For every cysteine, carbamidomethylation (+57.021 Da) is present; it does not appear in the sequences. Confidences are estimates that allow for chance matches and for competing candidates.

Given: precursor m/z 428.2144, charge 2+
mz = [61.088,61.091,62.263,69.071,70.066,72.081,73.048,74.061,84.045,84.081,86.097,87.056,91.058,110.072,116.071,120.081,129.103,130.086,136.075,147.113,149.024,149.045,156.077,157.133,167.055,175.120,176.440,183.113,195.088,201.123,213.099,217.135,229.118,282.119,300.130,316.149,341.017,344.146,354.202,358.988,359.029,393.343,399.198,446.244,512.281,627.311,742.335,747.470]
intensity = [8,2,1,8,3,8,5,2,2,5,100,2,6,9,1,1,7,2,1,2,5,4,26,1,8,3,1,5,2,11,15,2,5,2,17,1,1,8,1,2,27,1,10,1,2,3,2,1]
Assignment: IDDIVSGH
Conf.: very strong
Modified residues: none
Chemical formula: C36H58N10O14
Calculated monoisotopic mass: 854.4134 Da
Cleavages seen: 7 of 7
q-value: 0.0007
Protein: T-complex protein 1 subunit gamma (Cct3, P80318)
Residues: 519-526
Species: Mus musculus
Stretches of unproven order: none
Labelled peaks: 156.077 y1 | 213.099 y2 | 300.130 y3 | 399.198 y4 | 512.281 y5 | 627.311 y6 | 742.335 y7 | 229.118 b2 | 344.146 b3 | 195.088 y2-18 | 282.119 y3-18 | 201.123 a2 | 316.149 a3 | 72.081 imm(V) | 86.097 imm(L/I) | 110.072 imm(H)

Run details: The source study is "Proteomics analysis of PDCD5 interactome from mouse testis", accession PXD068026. The sample analysed here came from Mus musculus. Sample details: material: testis; genotype: wild type; extract: PDCD5 immunoprecipitate. Digestion protease: trypsin. Data acquired on Q Exactive Plus. Note that fragments of known charge are reported as if singly charged.